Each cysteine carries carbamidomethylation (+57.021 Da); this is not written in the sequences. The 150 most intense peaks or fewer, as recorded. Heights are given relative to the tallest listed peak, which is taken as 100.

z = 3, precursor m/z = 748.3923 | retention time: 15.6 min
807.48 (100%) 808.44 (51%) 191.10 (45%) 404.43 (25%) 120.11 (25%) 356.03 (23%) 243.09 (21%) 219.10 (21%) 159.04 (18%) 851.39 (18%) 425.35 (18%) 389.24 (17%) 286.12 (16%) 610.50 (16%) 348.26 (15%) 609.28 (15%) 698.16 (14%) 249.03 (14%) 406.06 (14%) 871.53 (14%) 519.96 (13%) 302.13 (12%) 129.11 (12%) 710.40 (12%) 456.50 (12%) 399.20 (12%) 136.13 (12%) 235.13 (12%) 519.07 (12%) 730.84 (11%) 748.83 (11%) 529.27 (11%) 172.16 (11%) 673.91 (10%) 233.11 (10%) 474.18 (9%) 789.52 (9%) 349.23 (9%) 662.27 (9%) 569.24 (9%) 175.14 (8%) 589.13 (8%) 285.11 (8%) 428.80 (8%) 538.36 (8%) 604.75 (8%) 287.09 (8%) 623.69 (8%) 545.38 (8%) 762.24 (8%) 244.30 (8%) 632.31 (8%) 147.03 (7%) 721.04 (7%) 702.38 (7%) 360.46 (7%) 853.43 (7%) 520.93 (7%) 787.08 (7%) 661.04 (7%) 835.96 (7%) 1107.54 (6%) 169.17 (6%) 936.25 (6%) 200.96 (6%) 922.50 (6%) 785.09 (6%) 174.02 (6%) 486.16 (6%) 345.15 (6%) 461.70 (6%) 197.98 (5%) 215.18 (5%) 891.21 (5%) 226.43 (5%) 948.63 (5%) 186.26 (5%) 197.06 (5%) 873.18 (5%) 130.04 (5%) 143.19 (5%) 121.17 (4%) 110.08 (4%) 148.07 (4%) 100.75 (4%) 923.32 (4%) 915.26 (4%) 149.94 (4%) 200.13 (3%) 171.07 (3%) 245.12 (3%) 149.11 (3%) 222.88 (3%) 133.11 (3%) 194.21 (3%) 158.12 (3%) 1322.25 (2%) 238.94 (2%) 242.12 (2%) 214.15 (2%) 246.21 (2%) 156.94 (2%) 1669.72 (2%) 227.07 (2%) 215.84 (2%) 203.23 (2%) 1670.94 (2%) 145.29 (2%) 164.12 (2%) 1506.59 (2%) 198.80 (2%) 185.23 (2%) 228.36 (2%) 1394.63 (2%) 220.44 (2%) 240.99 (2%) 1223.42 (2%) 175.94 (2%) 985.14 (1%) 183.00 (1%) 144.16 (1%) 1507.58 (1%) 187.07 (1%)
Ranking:
1) AFIGNAYIAVDWDPTALHLR | secure, 99%
Mods: none
Monoisotopic mass: 2242.1535 Da
Bonds covered: 11 of 19
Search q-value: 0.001
Neutral mass: 2242.155 Da
Assigned peaks: 110.08 [Imm-H] | 120.11 [Imm-F] | 136.13 [Imm-Y] | 158.12 [y1-17] | 159.04 [Imm-W] | 175.14 [y1] | 191.10 [a2] | 219.10 [b2] | 389.24 [b4] | 404.43 [y7^2] | 425.35 [y3] | 538.36 [y4] | 609.28 [y5] | 662.27 [y11^2] | 710.40 [y6] | 789.52 [y7-18] | 807.48 [y7] | 808.44 [y7 isotope] | 853.43 [b16^2] | 922.50 [y8] | 923.32 [y8 isotope] | 1669.72 [y14]

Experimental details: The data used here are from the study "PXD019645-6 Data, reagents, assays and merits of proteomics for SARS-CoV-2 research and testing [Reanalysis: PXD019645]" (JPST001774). Cell line lysates digested to peptides, analysed on an Orbitrap Fusion Lumos; includes stable isotope labelled and PRM assays; these runs are reprocessed search results. The enzyme used for digestion was trypsin. The mass spectrometer was Orbitrap Fusion Lumos. Expect fragment mass errors of up to 0.5 m/z.